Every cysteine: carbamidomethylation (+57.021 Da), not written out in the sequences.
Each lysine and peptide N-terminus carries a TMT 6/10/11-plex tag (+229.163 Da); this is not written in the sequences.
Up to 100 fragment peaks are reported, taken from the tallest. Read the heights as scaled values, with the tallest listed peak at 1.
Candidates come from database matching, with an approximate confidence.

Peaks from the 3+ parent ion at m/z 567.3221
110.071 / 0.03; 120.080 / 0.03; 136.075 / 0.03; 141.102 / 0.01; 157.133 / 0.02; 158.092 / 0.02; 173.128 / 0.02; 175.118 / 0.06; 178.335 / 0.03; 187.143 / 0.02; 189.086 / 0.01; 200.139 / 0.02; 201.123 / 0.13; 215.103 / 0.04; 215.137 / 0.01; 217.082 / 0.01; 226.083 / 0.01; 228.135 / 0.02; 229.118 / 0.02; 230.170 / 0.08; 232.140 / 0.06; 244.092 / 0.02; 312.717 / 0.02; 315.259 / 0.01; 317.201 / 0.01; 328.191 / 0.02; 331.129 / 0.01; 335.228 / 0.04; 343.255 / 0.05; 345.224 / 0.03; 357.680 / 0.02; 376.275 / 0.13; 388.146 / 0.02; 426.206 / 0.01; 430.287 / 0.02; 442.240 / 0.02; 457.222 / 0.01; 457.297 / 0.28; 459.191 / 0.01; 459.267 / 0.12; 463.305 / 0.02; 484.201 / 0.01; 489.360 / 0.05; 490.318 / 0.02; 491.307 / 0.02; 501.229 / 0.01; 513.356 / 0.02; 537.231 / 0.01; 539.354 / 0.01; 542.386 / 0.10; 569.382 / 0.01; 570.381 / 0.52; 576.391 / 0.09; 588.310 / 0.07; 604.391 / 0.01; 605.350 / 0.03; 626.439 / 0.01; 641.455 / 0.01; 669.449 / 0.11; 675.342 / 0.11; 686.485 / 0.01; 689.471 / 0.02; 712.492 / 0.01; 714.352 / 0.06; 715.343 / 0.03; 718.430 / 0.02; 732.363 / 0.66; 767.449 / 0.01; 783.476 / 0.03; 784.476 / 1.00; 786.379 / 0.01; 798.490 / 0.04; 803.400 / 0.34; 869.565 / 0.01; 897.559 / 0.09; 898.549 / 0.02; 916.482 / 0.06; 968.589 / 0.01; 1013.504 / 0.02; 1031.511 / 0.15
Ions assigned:
y1-NH3: 158.092
y1: 175.118
int(SE-CO): 189.086
int(NL-CO): 200.139
int(DL-CO): 201.123
int(VD): 215.103
int(SE): 217.082
int(EN-H2O): 226.083
int(NL): 228.135
int(DL): 229.118
cleaved tag: 230.170
y2: 232.140
int(EN): 244.092
a1: 315.259
b1: 343.255
y3: 345.224
y7-H2O^2: 357.680
int(GSEN): 388.146
y4-NH3: 442.240
b2: 457.297
y4: 459.267
a3: 542.386
b3: 570.381
y5: 588.310
a4: 641.455
b4: 669.449
y6: 675.342
y7-H2O: 714.352
y7-NH3: 715.343
y7: 732.363
b5-NH3: 767.449
b5: 784.476
y8-NH3: 786.379
y8: 803.400
a6: 869.565
b6: 897.559
y9: 916.482
b7: 968.589
y10-H2O: 1013.504
y10: 1031.511
Peptide call: LNLVDLAGSENIGR
Certainty: almost certain
Mods: only the fixed ones; Elemental formula: C70[13C]4H127N20[15N]O24; Calculated monoisotopic mass: 1698.9467 Da; Share of listed intensity explained: 82%; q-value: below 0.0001; Species: Homo sapiens

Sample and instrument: The sample material stems from Homo sapiens. Recorded for this sample: material: cultured cells. The peptides come from proteins digested with trypsin. Acquisition: HCD on Orbitrap Fusion Lumos.